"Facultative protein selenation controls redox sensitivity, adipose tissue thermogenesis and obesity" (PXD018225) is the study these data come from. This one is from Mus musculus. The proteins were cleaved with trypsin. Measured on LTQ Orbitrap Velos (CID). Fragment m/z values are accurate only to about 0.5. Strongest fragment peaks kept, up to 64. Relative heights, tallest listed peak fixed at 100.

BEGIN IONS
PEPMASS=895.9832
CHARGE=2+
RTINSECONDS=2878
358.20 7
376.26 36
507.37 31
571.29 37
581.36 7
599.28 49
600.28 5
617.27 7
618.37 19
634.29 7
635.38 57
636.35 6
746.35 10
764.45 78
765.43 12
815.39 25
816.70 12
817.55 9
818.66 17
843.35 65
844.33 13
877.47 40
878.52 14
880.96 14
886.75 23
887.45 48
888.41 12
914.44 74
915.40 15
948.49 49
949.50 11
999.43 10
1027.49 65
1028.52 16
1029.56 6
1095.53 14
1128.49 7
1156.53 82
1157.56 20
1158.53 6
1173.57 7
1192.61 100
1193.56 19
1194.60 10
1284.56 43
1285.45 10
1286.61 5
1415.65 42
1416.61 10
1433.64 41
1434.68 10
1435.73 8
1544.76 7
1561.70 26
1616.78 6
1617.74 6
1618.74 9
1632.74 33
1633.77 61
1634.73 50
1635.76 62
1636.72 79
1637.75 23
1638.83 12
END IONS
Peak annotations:
376.26	y1
634.29	y3
948.49	y6
1095.53	y7
843.35	b4
1415.65	b9
358.20	y1-H2O
617.27	y3-NH3
815.39	a4
886.75	parent-H2O++
844.33	b4 isotope
949.50	y6 isotope
1416.61	b9 isotope
Possible sequences:
1. [TMT6plex]-M[Oxidation]RYFSNIEEK[TMT6plex] 0.80
2. anything else 0.20
Neutral mass: 1789.952 Da